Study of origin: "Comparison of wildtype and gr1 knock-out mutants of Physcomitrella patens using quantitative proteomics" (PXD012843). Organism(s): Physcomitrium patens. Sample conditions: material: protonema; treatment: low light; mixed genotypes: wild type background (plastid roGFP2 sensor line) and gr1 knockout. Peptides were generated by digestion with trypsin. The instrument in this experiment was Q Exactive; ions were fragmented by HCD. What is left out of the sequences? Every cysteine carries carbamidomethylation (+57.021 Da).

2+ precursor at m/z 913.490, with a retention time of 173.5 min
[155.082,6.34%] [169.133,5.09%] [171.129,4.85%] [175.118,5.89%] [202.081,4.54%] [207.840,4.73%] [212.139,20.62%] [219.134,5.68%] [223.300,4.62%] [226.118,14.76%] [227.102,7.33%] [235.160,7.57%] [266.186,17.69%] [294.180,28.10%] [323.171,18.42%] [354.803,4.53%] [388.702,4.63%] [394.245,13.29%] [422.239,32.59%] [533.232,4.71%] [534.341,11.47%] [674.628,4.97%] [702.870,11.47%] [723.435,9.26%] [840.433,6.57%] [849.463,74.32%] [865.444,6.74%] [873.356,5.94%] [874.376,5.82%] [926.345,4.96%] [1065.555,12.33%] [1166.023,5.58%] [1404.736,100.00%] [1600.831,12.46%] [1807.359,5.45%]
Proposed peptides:
1. AGPPVPELSLSEDFVLR: 99%
Molecular formula: C83H132N20O26; Explained intensity: 70%; Bonds covered: 8 of 16; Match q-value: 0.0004; Protein: Reticulon-like protein (LOC112289448, A0A2K1JPG2); Protein positions: 119-135; Species: Physcomitrium patens; Observed mass: 1824.965 Da
Labelled peaks: 155.082: internal GP | 175.118: y1 | 226.118: b3 | 227.102: internal PE | 294.180: internal PPV | 323.171: b4 | 394.245: a5 | 422.239: b5 | 534.341: y4 | 702.870: y12^2 | 849.463: y15^2 | 865.444: y7 | 1065.555: y9 | 1404.736: y12